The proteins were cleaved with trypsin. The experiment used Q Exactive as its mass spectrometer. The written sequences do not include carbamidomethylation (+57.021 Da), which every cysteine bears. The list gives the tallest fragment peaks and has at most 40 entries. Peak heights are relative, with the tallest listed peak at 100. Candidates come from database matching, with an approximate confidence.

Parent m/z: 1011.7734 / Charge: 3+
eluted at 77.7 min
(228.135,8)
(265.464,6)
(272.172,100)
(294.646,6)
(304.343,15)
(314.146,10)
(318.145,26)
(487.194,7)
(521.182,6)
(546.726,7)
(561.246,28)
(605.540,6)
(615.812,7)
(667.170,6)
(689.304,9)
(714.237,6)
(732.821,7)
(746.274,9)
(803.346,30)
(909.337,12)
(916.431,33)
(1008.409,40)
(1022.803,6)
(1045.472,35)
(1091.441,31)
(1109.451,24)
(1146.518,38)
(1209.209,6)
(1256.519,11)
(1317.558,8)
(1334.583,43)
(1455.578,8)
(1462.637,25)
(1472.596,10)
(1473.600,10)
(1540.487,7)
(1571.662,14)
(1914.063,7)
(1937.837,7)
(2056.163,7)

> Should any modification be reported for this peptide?
Negative.

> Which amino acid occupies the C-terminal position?
Arginine, R.

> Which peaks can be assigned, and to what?
VQ internal 228.135, y(2) 272.172, b(4) 487.194, y(4) 561.246, y(5) 689.304, b(7) 746.274, y(6) 803.346, b(8) 909.337, y(7) 916.431, b(9) 1008.409, y(8) 1045.472, b(10)-H2O 1091.441, b(10) 1109.451, y(9) 1146.518, b(11) 1256.519, y(11)-NH3 1317.558, y(11) 1334.583, y(12) 1462.637, b(13) 1472.596, b(13) 13C 1473.600, b(14) 1571.662

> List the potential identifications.
HGYESGDYVTFSEVQGMTELNQCEPR - near certain, 99%

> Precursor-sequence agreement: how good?
theoretical_mz=1011.7712; error=+2.2 ppm.

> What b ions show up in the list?
b4, b7, b8, b9, b10, b11, b13 and b14.

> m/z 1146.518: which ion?
m/z 1146.518 is y(9): the last 9 residues (TELNQCEPR), charge 1+.

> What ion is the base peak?
Ion y(2) is the peak at m/z 272.172: the last 2 residues (PR), charge 1+.